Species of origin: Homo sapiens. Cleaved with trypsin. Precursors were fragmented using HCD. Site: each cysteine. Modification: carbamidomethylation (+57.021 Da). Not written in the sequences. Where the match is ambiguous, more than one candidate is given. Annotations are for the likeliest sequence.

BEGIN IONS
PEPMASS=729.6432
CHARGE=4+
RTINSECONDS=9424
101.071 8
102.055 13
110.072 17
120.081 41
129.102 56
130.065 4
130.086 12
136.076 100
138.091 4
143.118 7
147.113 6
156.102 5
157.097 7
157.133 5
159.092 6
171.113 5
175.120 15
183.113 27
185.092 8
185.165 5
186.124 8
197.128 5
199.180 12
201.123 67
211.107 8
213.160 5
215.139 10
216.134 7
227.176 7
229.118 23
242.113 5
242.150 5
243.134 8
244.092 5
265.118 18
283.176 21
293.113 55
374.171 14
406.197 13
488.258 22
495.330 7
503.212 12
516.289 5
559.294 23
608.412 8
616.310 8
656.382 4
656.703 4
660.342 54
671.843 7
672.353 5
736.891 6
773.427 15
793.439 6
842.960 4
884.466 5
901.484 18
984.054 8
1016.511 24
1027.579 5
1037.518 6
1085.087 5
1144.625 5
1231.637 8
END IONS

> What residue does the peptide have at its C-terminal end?
R (arginine).

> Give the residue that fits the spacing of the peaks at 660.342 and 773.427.
gap=113.085; residue=leucine or isoleucine (L/I); residue mass=113.084

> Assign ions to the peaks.
imm Y	136.076
a2	201.123
YE internal	293.113
y7	660.342
y10	1016.511
b2	229.118
y6	559.294
y5	488.258
PGK internal	283.176
YE-CO internal	265.118
y9	901.484
y8	773.427
y1	175.120
b3-H2O	374.171
a1	102.055
YEL internal	406.197
LL-CO internal	199.180
b4-H2O	503.212
IT internal	215.139
y19 2+	984.054
b11	1231.637
imm Q	101.071
b11 2+	616.310
EL internal	243.134
PGKVLL internal	608.412
GK internal	186.124
b2-H2O	211.107
SP internal	185.092
SK internal	216.134
PGKVL internal	495.330
SP-CO internal	157.097
LL internal	227.176
y13-NH3 2+	671.843
y15 2+	793.439
y14 2+	736.891
y20 2+	1027.579
DQ internal	244.092
y9-NH3	884.466
SPG internal	242.113
VL internal	213.160
b18 3+	672.353
LQ internal	242.150
y11	1144.625
y21 2+	1085.087
VL-CO internal	185.165
IT-H2O internal	197.128
b15 2+	842.960
y19 3+	656.382

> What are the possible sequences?
* EVYELLDSPGKVLLQSKDQITAGNAAR - very strong, 99%

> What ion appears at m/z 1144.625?
Ion: y11. m/z: 1144.625. Corresponds to the last 11 residues (KDQITAGNAAR), charge 1+.

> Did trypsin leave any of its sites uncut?
Missed after K11 and K17; count 2.

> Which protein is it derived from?
Bifunctional phosphoribosylaminoimidazole carboxylase/phosphoribosylaminoimidazole succinocarboxamide synthetase (PAICS, P22234), residues 20 to 46.

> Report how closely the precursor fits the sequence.
The m/z should be 729.6423 in theory, so the error is +1.3 ppm.